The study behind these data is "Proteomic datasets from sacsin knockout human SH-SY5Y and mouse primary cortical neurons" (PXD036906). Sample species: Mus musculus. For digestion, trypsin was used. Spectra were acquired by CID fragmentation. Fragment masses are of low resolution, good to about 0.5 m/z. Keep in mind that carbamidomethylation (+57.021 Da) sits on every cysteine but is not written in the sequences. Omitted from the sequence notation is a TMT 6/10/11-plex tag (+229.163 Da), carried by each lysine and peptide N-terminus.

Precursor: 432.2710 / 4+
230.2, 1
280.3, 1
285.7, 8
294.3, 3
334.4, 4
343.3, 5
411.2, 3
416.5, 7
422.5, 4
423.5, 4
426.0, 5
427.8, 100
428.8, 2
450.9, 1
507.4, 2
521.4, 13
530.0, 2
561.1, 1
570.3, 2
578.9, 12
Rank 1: KPFPIN(+0.98)HGK
Confidence: high
Chemical formula: C73[13C]12H135N16[15N]3O18; Calculated mass: 1725.0546 Da; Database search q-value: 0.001; Observed mass: 1725.055 Da; Order not fixed by the main ion series: P2-I5, H7-K9
Assigned peaks:
230.2, 1 (unassigned)
280.3, 1 (unassigned)
285.7, 8 (y3++)
294.3, 3 (b1++)
334.4, 4 (unassigned)
343.3, 5 (unassigned)
411.2, 3 (unassigned)
416.5, 7 (unassigned)
422.5, 4 (unassigned)
423.5, 4 (unassigned)
426.0, 5 (unassigned)
427.8, 100 (prec-H2O++++)
428.8, 2 (unassigned)
450.9, 1 (unassigned)
507.4, 2 (unassigned)
521.4, 13 (b5++)
530.0, 2 (unassigned)
561.1, 1 (unassigned)
570.3, 2 (unassigned)
578.9, 12 (b6++)